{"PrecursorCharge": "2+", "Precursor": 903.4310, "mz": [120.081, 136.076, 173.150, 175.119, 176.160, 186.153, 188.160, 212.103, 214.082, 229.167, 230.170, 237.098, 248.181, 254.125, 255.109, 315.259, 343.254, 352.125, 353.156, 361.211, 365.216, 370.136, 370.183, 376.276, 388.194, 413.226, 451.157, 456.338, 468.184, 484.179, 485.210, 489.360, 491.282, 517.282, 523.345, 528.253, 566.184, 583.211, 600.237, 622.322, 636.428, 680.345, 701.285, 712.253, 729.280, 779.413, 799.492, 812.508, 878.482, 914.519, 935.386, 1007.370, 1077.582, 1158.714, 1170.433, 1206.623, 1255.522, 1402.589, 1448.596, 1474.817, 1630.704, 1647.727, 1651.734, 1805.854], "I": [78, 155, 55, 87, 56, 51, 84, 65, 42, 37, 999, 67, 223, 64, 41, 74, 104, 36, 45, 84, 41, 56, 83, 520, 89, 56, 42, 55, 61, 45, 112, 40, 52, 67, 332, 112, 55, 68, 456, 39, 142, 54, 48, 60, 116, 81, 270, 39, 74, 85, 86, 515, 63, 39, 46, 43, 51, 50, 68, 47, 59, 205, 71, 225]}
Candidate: (+42.01)-GNRDDEYDYLFK(+229.16)
ID confidence: near certain
Modifications: acetylation on the N-terminus and a TMT 6/10/11-plex tag on K12; Calculated mass: 1804.8471 Da; Precursor error: +0.2 ppm; Precursor neutral mass: 1804.847 Da
Marked peaks:
376.276  y(1)+
523.345  y(2)+
636.428  y(3)+
799.492  y(4)+
914.519  y(5)+
1077.582  y(6)+
1206.623  y(7)+
214.082  b(2)+
370.183  b(3)+
485.210  b(4)+
600.237  b(5)+
729.280  b(6)+
1007.370  b(8)+
1170.433  b(9)+
353.156  b(3)-NH3+
468.184  b(4)-NH3+
583.211  b(5)-NH3+
712.253  b(6)-NH3+
701.285  a(6)+
1805.854  p+
120.081  imm(F)
136.076  imm(Y)
230.170  intact tag

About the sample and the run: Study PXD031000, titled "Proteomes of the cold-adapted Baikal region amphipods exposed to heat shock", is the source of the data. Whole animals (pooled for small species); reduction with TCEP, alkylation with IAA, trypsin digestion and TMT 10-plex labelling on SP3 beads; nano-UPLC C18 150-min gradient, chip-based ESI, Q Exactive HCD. Sample details: organism: Eulimnogammarus cyaneus; material: whole body; mixed conditions: heat shock (24.6 °C, 24 h), control 6 °C before and after exposition, pooled reference. Proteins were proteolysed with trypsin. Measured on Q Exactive. Fragment peaks have been charge-reduced to 1+ wherever their charge could be determined.